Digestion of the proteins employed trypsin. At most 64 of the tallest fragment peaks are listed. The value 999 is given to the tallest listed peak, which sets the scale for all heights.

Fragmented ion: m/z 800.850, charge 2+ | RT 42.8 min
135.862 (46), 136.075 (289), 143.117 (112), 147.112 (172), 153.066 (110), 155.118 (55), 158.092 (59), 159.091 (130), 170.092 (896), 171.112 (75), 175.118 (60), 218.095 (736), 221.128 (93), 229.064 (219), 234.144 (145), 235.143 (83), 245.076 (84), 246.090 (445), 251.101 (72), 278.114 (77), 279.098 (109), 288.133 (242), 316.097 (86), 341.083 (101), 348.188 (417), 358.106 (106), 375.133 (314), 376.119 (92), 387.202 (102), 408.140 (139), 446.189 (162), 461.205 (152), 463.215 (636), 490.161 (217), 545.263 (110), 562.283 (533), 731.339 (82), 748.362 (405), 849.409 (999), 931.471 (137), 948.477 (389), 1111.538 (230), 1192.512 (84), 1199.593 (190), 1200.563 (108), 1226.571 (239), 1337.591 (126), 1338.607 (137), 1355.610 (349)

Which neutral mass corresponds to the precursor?
Taking the proton mass 1.00728 off the m/z and then multiplying by 2 gives 1599.685 Da.

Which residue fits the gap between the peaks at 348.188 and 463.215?
A residue mass of 115.027, that of aspartate (D), matches the observed gap of 115.027.

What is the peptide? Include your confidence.
NMEDYVTWVDNSK
Probability: 0.99

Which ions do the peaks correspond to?
* 136.075 = Imm-Y
* 147.112 = y1
* 159.091 = Imm-W
* 218.095 = a2
* 229.064 = b2-NH3
* 234.144 = y2
* 245.076 = int(ED)
* 246.090 = b2
* 251.101 = int(DY-CO)
* 279.098 = int(DY)
* 288.133 = int(TW)
* 348.188 = y3
* 358.106 = b3-NH3
* 375.133 = b3
* 376.119 = int(MED)
* 387.202 = int(VTW)
* 408.140 = int(EDY)
* 446.189 = y4-NH3
* 463.215 = y4
* 490.161 = b4
* 562.283 = y5
* 731.339 = y6-NH3
* 748.362 = y6
* 849.409 = y7
* 948.477 = y8
* 1111.538 = y9
* 1226.571 = y10
* 1337.591 = y11-H2O
* 1355.610 = y11

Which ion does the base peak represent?
m/z: 849.409 | Ion: y7 | Description: the last 7 residues (TWVDNSK), charge 1+

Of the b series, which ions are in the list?
b2, b3 and b4.

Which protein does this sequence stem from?
U3 small nucleolar ribonucleoprotein protein IMP3 (IMP3, P32899), residues 153 to 165.